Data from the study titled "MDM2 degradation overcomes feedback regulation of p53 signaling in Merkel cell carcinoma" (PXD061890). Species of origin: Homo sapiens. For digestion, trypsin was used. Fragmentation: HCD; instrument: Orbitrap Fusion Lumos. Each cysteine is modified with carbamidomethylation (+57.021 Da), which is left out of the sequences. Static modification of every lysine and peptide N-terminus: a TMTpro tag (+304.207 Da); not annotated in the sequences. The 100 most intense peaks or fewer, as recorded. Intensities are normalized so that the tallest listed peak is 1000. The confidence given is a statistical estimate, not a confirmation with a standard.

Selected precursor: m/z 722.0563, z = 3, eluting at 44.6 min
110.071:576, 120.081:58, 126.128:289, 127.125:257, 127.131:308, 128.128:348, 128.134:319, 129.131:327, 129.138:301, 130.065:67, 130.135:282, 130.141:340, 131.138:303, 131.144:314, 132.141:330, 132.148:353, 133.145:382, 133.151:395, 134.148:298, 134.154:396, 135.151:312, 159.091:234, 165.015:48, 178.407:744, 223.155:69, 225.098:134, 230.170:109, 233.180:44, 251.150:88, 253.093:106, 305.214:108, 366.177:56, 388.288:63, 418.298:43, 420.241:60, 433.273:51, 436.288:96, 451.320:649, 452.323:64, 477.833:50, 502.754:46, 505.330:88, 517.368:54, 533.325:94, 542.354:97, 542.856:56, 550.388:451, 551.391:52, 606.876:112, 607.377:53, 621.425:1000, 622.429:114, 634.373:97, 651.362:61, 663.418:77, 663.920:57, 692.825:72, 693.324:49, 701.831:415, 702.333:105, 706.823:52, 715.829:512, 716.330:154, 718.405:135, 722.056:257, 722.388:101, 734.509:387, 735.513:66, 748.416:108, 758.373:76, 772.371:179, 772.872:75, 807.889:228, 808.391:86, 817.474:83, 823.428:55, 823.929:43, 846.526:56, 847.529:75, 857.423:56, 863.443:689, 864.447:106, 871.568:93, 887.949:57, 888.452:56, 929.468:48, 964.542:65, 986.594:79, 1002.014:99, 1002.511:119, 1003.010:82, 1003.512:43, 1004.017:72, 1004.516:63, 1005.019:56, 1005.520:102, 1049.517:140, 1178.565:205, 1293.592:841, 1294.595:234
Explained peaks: 451.320 -> y1, 550.388 -> y2, 621.425 -> y3, 734.509 -> y4, 871.568 -> y5, 436.288 -> y5(2+), 986.594 -> y6, 651.362 -> y8(2+), 420.241 -> b1, 533.325 -> b2, 634.373 -> b3, 748.416 -> b4, 863.443 -> b5, 1049.517 -> b6, 1178.565 -> b7, 1293.592 -> b8, 715.829 -> b9(2+), 772.371 -> b10(2+), 807.889 -> b11(2+), 857.423 -> b12(2+), 706.823 -> b9-H2O(2+), 505.330 -> a2, 722.056 -> precursor(3+), 223.155 -> internal HL-CO, 225.098 -> internal DH-CO, 251.150 -> internal HL, 253.093 -> internal DH, 366.177 -> internal DHL, 110.071 -> imm H, 159.091 -> imm W, 305.214 -> intact tag, 126.128 -> reporter, 127.125 -> reporter, 127.131 -> reporter, 128.128 -> reporter, 128.134 -> reporter, 129.131 -> reporter, 129.138 -> reporter, 130.135 -> reporter, 130.141 -> reporter, 131.138 -> reporter, 131.144 -> reporter, 132.141 -> reporter, 132.148 -> reporter, 133.145 -> reporter, 133.151 -> reporter, 134.148 -> reporter, 134.154 -> reporter, 135.151 -> reporter, 452.323 -> y1+i, 551.391 -> y2+i, 622.429 -> y3+i, 716.330 -> b9(2+)+i, 722.388 -> precursor(3+)+i, 735.513 -> y4+i, 772.872 -> b10(2+)+i, 808.391 -> b11(2+)+i, 864.447 -> b5+i, 1294.595 -> b8+i
Leading candidate: N[Deamidated]LTNDWEDHLAVK (confidence 99%)
PTMs: deamidation on N1
Intensity explained: 79%
Bonds covered: 12 of 12
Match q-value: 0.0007
Protein: Heat shock protein HSP 90-alpha A2 (HSP90AA2P, Q14568)
Order taken from the database: none